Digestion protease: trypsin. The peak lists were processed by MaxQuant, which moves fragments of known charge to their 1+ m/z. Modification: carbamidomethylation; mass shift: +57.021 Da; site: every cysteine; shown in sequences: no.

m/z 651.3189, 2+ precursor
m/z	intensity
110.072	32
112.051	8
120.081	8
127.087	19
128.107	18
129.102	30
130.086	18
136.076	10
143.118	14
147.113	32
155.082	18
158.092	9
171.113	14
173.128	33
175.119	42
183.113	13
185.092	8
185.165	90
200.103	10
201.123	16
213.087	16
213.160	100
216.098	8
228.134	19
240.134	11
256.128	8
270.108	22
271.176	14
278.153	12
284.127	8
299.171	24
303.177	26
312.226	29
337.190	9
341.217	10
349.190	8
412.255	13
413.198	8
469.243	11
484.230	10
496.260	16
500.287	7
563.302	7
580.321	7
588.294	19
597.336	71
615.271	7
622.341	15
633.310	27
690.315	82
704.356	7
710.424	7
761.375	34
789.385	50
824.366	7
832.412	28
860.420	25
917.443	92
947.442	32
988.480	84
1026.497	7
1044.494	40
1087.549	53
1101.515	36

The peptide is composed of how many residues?
Its length is 13 residues.

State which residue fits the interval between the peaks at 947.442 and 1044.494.
The two peaks differ by 97.052; this matches proline (P), residue mass 97.053.

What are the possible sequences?
VTGPDAGAHFAMK
Assignment confidence: 99%

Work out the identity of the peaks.
110.072 Imm-H
120.081 Imm-F
129.102 y1-18
130.086 y1-17
147.113 y1
173.128 a2
183.113 b2-18
200.103 int. AGA
201.123 b2
240.134 b3-18
256.128 int. TGP
270.108 int. GPD
278.153 y2
337.190 b4-18
349.190 y3
496.260 y4
704.356 y6
761.375 y7
832.412 y8
947.442 y9
1044.494 y10
1101.515 y11

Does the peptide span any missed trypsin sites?
None present.

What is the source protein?
Ribosomal protein S6 kinase (S6K1, A0A9E8D139, Spodoptera frugiperda), residues 96 to 108; number of other genes with the same peptide: 1.